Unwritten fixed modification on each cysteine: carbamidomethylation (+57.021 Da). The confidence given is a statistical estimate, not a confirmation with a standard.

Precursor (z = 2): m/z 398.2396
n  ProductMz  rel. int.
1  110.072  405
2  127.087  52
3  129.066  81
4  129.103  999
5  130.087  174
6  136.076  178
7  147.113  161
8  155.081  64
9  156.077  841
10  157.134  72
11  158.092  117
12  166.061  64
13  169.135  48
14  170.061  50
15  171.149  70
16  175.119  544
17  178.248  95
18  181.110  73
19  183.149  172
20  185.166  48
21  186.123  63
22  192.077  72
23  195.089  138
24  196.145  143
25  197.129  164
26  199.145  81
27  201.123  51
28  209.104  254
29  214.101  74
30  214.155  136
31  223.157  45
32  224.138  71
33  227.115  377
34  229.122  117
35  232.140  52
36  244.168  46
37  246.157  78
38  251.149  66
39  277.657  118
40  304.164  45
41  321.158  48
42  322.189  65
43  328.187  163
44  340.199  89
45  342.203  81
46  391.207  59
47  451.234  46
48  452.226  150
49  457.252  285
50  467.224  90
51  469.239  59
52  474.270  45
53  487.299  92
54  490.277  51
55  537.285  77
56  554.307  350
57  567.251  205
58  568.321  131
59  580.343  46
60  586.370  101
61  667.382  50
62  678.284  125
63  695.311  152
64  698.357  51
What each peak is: 156.077 y1 | 227.115 y2 | 340.199 y3 | 469.239 y4 | 667.382 y6 | 209.104 y2-18 | 322.189 y3-18 | 451.234 y4-18 | 328.187 internal-VVE | 342.203 internal-VEI | 110.072 imm. H
Proposed sequence: KVVEIAH [99%]
PTMs: none
Formula: C36H62N10O10
Calculated monoisotopic mass: 794.4650 Da
Matched intensity: 27%
Bond coverage: 5 of 6
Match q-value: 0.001
Order not shown by the fragments: none

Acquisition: This one is from Moorella thermoacetica ATCC 39073. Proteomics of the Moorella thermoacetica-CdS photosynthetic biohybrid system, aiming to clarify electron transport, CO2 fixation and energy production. Sample details: strain: ATCC 39073. The digest was prepared with trypsin. Instrument: Orbitrap Fusion Lumos (fragmentation by HCD).